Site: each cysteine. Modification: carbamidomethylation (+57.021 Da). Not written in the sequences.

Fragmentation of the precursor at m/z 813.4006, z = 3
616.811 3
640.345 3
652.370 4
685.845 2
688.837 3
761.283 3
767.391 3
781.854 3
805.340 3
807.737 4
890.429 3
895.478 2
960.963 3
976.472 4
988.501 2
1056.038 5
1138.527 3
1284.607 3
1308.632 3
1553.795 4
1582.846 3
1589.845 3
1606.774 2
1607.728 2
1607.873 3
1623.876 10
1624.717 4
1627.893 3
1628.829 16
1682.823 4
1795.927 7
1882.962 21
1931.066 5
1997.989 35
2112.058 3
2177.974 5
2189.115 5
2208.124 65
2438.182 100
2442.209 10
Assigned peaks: {"2438.182": "precursor", "2208.124": "y20", "1997.989": "y18", "1882.962": "y17", "1795.927": "y16", "1056.038": "y19^2", "1553.795": "y14", "652.370": "y6", "767.391": "y7", "640.345": "y12^2", "895.478": "y8"}
Peptide matches:
#1 DDPIDSLEHHAEIAKDGSFTIK (confidence 0.99)
Modified residues: none
Precursor mass error: +1.6 ppm
Intensity explained: 68%
Bonds covered: 10 of 21
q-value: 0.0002
Measured neutral mass: 2437.180 Da
Order not shown by the fragments: L7-E8, A11-A14, G17-K22

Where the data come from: Species in the dataset: Saccharomyces cerevisiae and Escherichia coli str. K-12 substr. W3110. Sample conditions: extract: newly synthesised protein eluate (amino acid-blocked streptavidin beads). Peptides were produced with trypsin as the protease. The mass spectrometer used for acquisition was Bruker Daltonics timsTOF series.